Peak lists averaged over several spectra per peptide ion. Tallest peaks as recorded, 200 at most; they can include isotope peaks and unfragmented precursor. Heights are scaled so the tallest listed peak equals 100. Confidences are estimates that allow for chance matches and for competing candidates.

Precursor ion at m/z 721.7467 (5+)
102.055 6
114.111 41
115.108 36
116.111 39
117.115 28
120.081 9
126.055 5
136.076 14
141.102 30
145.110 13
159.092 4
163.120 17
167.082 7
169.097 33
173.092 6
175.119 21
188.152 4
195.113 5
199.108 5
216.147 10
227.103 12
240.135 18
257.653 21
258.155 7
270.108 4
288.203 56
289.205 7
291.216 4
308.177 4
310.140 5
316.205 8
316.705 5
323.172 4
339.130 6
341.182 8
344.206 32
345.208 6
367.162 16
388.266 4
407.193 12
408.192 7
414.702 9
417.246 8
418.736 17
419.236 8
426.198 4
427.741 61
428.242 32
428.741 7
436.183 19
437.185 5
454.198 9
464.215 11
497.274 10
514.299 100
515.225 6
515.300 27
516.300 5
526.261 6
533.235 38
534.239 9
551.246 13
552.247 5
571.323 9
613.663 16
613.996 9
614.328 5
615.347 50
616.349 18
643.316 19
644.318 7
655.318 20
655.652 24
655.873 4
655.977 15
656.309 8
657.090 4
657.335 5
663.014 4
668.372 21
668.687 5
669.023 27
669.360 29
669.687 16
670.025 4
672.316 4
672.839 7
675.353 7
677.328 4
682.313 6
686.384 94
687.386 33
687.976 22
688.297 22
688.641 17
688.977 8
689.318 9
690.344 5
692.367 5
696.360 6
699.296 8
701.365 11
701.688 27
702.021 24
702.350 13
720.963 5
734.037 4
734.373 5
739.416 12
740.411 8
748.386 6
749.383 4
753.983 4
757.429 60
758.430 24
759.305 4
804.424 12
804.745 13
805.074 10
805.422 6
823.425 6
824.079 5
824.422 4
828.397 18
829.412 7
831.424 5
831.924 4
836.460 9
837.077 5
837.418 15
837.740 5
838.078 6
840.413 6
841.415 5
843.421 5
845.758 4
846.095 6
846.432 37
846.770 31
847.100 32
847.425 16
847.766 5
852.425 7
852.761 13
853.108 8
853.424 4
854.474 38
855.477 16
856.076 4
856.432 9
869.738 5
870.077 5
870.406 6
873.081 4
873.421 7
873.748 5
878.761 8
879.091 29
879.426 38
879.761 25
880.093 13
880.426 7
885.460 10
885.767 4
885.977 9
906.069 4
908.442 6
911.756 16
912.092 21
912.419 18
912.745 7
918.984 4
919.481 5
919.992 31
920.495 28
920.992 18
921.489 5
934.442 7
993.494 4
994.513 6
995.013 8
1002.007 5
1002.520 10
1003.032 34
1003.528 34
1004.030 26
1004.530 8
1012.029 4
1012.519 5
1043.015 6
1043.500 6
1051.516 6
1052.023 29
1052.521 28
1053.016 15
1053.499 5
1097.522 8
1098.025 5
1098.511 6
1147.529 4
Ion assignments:
y1	175.12
y2	288.20
y3	417.25
y4	514.30
y4^2	257.65
y5	615.35
y5^2	308.18
y6	686.38
y7	757.43
y8	854.47
y8^2	427.74
b1	216.15
b2	344.21
b5	643.32
b7	828.40
b11^2	692.37
b20^3	869.74
y4-17	497.27
y6-18	668.37
y7-18	739.42
y8-18	836.46
y8-18^2	418.74
b14-98^2	919.99
b16-98^2	1052.02
a1	188.15
internal-AP-28	141.10
internal-AP	169.10
internal-AT	173.09
internal-PP	195.11
internal-TP	199.11
internal-PE	227.10
internal-PAA	240.14
internal-PDG	270.11
internal-PPD	310.14
internal-PAAT	341.18
internal-PPDG	367.16
internal-PPPD	407.19
internal-PPDGS	454.20
internal-PPPDG	464.22
internal-PPPDGS	551.25
E immonium	102.06
cleaved tag	145.11
reporter ion	114.11
reporter ion	115.11
reporter ion	116.11
reporter ion	117.12
y4^2 M+1	258.16
y2 M+1	289.21
b2 M+1	345.21
internal-PPPD M+1	408.19
y8-18^2 M+1	419.24
y8^2 M+1	428.24
y8^2 M+2	428.74
y4 M+1	515.30
y4 M+2	516.30
internal-PPPDGS M+1	552.25
y5 M+1	616.35
b5 M+1	644.32
y6 M+1	687.39
y7-18 M+1	740.41
y7 M+1	758.43
b7 M+1	829.41
y8 M+1	855.48
b20^3 M+1	870.08
b20^3 M+2	870.41
b14-98^2 M+1	920.50
b14-98^2 M+2	920.99
b14-98^2 M+3	921.49
b16-98^2 M+1	1052.52
b16-98^2 M+2	1053.02
First choice: [+144.1021]-AQPSDNAPEK[+144.1021]GNK[+144.1021]S[+79.9663]PS[+79.9663]PPPDGSPAATPEIR
Reliability: 65%
Other candidates: [+144.1021]-AQPSDNAPEK[+144.1021]GNK[+144.1021]S[+79.9663]PSPPPDGS[+79.9663]PAATPEIR (25%); [+144.1021]-AQPSDNAPEK[+144.1021]GNK[+144.1021]SPS[+79.9663]PPPDGS[+79.9663]PAATPEIR (5%)
Species: Mus musculus

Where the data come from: In terms of species, the sample is from Mus musculus. Fragmentation was carried out by HCD.